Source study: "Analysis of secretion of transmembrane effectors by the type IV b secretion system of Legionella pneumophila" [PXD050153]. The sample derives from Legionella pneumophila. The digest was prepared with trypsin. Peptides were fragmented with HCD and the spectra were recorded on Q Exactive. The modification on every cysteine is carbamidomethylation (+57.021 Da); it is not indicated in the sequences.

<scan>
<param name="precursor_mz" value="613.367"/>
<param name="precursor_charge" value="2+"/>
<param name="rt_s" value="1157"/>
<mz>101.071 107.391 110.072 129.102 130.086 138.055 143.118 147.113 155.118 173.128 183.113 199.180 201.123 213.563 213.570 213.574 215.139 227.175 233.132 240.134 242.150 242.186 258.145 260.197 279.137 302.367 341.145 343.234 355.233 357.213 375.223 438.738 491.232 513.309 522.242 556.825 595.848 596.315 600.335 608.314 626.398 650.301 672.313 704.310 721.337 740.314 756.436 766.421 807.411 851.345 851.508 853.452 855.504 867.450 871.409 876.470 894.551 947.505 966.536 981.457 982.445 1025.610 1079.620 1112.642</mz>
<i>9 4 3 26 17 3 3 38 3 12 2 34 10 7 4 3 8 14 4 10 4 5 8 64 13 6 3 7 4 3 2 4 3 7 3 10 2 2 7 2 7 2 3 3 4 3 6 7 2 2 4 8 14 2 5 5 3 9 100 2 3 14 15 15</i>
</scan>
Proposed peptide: LSGIVRPQDIK 0.99
Mods: none
Elemental formula: C54H96N16O16
Theoretical neutral mass: 1224.7190 Da
Explained intensity: 66%
Bond coverage: 9 of 10
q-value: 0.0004
Protein's organism: Legionella pneumophila
Peak annotations: y1 (147.113) | y2 (260.197) | y3 (375.223) | y5 (600.335) | y6 (756.436) | y7 (855.504) | y9 (1025.610) | y9^2 (513.309) | y10 (1112.642) | y10^2 (556.825) | b2 (201.123) | b3 (258.145) | b6 (626.398) | b8 (851.508) | b9 (966.536) | b10 (1079.620) | y1-18 (129.102) | y1-17 (130.086) | y2-18 (242.186) | y3-18 (357.213) | b2-18 (183.113) | b3-18 (240.134) | a2 (173.128) | internal PQD (341.145) | imm(Q) (101.071)